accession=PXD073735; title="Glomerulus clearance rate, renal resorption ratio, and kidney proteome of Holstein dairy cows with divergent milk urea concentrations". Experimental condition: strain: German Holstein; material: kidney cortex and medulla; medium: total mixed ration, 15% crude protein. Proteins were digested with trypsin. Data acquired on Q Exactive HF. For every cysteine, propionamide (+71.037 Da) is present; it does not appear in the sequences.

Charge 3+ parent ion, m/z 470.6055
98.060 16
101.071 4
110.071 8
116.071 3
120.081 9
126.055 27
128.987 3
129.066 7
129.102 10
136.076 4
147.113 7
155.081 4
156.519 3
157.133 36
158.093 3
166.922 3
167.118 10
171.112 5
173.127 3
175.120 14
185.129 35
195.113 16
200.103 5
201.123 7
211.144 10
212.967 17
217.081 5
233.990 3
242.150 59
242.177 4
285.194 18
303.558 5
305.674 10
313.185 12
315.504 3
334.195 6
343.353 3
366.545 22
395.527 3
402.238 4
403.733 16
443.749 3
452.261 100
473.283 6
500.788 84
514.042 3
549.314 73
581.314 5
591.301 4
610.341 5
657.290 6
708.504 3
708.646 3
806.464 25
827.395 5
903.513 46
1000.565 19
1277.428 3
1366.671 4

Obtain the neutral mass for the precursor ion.
Evaluating 3 × (m/z − 1.00728) gives 1408.795 Da.

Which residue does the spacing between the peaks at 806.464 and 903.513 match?
With a residue mass of 97.053, proline (P) matches the gap of 97.049.

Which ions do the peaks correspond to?
175.120 is y1 +R, 473.283 is y4 +AIN, 610.341 is y5 +H, 305.674 is y5^2, 806.464 is y7 +PV, 403.733 is y7^2, 903.513 is y8 +P, 452.261 is y8^2, 1000.565 is y9 +P, 500.788 is y9^2, 549.314 is y10^2 +P, 185.129 is b2 +LA, 242.150 is b3 +G, 313.185 is b4 +A, 158.093 is y1-NH3, 443.749 is y8-NH3^2, 167.118 is b2-H2O, 157.133 is a2, 285.194 is a4, 101.071 is internal AG-CO, 129.066 is internal AG, 195.113 is internal PP, 200.103 is internal AGA, 110.071 is Imm-H

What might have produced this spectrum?
LAGAPPPPVHAINR, secure, 99%